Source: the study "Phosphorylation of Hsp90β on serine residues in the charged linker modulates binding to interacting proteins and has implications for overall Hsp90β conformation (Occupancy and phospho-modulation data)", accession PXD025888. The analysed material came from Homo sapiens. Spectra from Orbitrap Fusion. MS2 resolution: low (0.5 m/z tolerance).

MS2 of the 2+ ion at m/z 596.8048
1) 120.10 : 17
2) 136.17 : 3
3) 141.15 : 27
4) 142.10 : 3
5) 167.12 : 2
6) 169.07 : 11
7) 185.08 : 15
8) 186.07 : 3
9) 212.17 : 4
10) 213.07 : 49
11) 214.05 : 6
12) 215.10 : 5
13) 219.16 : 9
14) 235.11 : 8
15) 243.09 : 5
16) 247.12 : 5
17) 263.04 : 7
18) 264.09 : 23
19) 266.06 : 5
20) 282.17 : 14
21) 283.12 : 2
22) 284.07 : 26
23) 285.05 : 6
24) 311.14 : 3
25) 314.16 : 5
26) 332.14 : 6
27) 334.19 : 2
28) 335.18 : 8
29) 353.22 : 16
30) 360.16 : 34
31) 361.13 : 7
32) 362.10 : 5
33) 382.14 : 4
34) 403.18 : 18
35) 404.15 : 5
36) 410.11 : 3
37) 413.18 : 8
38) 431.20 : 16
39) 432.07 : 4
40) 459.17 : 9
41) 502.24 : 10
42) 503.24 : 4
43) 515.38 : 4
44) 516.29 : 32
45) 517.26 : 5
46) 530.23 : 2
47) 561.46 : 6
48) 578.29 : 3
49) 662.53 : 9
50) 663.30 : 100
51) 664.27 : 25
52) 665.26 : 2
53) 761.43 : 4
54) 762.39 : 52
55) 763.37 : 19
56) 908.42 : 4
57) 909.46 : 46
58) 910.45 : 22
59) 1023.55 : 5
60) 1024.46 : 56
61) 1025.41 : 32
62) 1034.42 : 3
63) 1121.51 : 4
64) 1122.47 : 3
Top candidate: APDFVFYAPR[+10.0083] (confidence 99%)
Modifications: a heavy SILAC label on R10
Error: -0.1 ppm
Backbone bonds with an ion: 9 of 9
Neutral mass: 1191.595 Da
Order taken from the database: none
Fragment matches: 120.10: imm. F; 136.17: imm. Y; 141.15: a2; 167.12: y1-H2O; 169.07: b2; 185.08: y1; 264.09: y2-H2O; 266.06: b3-H2O; 282.17: y2; 284.07: b3; 332.14: y5++; 335.18: y3-H2O; 353.22: y3; 403.18: a4; 413.18: b4-H2O; 431.20: b4; 432.07: b4 iso1; 502.24: a5; 516.29: y4; 517.26: y4 iso1; 530.23: b5; 561.46: y9++; 663.30: y5; 664.27: y5 iso1; 762.39: y6; 763.37: y6 iso1; 909.46: y7; 910.45: y7 iso1; 1024.46: y8; 1025.41: y8 iso1; 1121.51: y9; 1122.47: y9 iso1